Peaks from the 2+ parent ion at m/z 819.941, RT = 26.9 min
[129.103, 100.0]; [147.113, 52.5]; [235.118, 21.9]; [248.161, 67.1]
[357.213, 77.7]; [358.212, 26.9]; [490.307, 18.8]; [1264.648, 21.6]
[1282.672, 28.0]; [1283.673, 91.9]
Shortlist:
* KIDPHTEESLIQTK (prob. 60%)
Neutral mass: 1637.867 Da
Peak labels:
* 129.103 = y1-H2O
* 147.113 = y1
* 235.118 = internal-PH
* 248.161 = y2
* 357.213 = b3
* 358.212 = y3-H2O
* 1264.648 = y11-H2O
* 1282.672 = y11

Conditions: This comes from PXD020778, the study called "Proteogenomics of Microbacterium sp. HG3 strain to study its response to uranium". Source organism: Microbacterium sp. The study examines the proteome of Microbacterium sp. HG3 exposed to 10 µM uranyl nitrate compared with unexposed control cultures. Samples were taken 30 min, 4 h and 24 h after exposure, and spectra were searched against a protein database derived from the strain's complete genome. Protein cleavage by trypsin. The data come from Q Exactive HF.